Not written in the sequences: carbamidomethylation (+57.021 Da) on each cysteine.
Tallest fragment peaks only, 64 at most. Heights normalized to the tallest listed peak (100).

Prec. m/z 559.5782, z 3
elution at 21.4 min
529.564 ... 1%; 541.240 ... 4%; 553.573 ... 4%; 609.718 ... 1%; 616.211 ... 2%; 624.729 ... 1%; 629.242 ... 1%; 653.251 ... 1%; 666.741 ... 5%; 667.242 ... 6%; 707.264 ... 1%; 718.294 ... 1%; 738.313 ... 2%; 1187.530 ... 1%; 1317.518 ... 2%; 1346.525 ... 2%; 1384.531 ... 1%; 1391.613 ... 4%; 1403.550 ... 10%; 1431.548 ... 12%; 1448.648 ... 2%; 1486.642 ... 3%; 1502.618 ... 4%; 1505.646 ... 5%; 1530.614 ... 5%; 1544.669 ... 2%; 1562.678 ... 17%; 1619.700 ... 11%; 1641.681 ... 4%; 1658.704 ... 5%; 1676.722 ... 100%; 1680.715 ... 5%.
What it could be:
1. GGGGGGFSAGTGESGTGVVK, carrying a calcium ion in place of two protons (+37.947 Da) at an undetermined site, 0.40
2. something else, 0.60
Neutral mass: 1675.713 Da
Ions assigned: {"1676.722": "precursor", "1562.678": "y18", "1431.548": "b18", "1619.700": "y19", "1403.550": "a18", "1505.646": "y17", "1530.614": "b19", "553.573": "precursor-H2O^3", "1502.618": "a19", "1391.613": "y15", "1544.669": "y18-H2O", "1448.648": "y16", "1187.530": "y13"}

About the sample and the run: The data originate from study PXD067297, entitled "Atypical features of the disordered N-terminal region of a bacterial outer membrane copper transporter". Sample organism: Caulobacter vibrioides NA1000. Experimental condition: strain: NA1000; medium: PYE. The digesting enzyme was trypsin. Mass spectrometer used: timsTOF Pro.